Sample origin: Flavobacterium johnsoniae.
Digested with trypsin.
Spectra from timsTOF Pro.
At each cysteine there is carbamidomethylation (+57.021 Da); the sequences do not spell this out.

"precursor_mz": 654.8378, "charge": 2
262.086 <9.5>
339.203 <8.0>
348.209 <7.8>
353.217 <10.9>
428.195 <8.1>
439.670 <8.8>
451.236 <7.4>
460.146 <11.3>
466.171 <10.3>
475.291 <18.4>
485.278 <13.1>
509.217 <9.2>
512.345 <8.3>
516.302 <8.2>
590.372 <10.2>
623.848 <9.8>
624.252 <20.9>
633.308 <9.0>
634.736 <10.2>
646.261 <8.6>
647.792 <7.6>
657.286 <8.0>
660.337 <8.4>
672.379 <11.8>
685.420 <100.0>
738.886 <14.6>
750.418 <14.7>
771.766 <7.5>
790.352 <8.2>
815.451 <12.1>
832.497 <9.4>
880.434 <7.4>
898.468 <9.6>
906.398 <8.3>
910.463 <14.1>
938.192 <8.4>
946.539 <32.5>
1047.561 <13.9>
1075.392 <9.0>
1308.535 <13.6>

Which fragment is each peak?
262.086 b2, 460.146 b4-NH3, 475.291 y4, 624.252 b5, 685.420 y6, 832.497 y7, 946.539 y8

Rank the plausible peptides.
TCTNFPILQSK (prob. 0.99)